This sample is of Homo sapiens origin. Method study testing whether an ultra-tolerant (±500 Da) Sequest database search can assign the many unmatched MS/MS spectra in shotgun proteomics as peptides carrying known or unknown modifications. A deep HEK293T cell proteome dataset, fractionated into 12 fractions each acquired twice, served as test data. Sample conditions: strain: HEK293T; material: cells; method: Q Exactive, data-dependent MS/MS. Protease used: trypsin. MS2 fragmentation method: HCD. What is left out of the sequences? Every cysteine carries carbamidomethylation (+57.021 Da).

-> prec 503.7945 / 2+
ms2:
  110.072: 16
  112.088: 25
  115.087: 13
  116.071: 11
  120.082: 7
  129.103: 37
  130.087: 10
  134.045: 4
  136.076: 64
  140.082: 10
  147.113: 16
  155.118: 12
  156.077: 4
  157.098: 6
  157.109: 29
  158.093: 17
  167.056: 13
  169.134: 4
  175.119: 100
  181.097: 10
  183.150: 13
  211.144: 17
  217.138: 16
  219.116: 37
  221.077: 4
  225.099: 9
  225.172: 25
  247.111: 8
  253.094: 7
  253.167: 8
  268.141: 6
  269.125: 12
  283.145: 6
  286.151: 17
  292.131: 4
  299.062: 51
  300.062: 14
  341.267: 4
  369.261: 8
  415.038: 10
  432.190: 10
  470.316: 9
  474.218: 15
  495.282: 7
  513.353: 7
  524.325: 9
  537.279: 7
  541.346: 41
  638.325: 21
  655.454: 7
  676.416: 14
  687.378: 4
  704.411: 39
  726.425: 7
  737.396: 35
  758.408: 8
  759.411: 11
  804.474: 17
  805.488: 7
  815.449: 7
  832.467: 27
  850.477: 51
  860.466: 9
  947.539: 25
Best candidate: RLVTAYQR
Estimated confidence: 99%
Modified residues: none; Chemical formula: C44H75N15O12; Calculated monoisotopic mass: 1005.5720 Da; Share of listed intensity explained: 52%; Backbone bonds with an ion: 7 of 7; Protein: Chromodomain-helicase-DNA-binding protein 8 (CHD8, Q9HCK8); Protein positions: 1751-1758; Observed mass: 1005.574 Da; Stretches of unproven order: none
Peak annotations: [(112.088, "immonium R-NH3"), (136.076, "immonium Y"), (157.109, "y1-H2O"), (158.093, "y1-NH3"), (175.119, "y1"), (253.167, "b2-NH3"), (286.151, "y2-NH3"), (292.131, "internal-YQ"), (341.267, "a3"), (369.261, "b3"), (495.282, "precursor-NH3(2+)"), (513.353, "a5"), (524.325, "b5-NH3"), (537.279, "y4"), (541.346, "b5"), (638.325, "y5"), (676.416, "a6"), (687.378, "b6-NH3"), (704.411, "b6"), (737.396, "y6"), (804.474, "a7"), (815.449, "b7-NH3"), (832.467, "b7"), (850.477, "y7")]